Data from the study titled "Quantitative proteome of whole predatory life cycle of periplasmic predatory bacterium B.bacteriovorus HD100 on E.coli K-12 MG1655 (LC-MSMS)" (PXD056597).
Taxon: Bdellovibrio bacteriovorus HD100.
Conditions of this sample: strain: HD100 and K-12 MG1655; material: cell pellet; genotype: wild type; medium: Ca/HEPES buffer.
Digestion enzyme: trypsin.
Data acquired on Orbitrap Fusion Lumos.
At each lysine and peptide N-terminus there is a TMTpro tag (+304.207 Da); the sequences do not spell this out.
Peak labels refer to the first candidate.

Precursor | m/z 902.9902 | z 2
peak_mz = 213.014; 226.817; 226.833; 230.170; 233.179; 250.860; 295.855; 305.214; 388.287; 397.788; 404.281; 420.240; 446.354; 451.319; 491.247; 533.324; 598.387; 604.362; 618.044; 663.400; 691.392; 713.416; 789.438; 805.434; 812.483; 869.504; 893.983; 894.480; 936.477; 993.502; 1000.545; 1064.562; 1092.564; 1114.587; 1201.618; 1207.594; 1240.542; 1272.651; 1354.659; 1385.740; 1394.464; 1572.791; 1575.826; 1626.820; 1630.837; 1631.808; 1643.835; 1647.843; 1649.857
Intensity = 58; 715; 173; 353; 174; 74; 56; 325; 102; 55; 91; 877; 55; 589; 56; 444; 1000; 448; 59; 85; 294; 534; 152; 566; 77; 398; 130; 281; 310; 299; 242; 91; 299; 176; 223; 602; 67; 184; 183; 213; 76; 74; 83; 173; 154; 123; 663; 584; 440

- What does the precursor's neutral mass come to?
  Taking the proton mass 1.00728 off the m/z and then multiplying by 2 gives 1803.966 Da.

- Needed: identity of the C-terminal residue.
  It is lysine (K).

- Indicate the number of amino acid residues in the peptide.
  Length: 11 residues.

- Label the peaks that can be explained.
  305.214 whole tag, 420.240 b1, 451.319 y1, 533.324 b2, 598.387 y2, 604.362 b3, 663.400 a4, 691.392 b4, 713.416 y3, 805.434 b5, 812.483 y4, 869.504 y5, 893.983 precursor-H2O^2, 894.480 precursor-NH3^2, 936.477 b6, 993.502 b7, 1000.545 y6, 1092.564 b8, 1114.587 y7, 1201.618 y8, 1207.594 b9, 1272.651 y9, 1354.659 b10, 1385.740 y10

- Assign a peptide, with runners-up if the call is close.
  1. DLASNMGVDFK | 0.99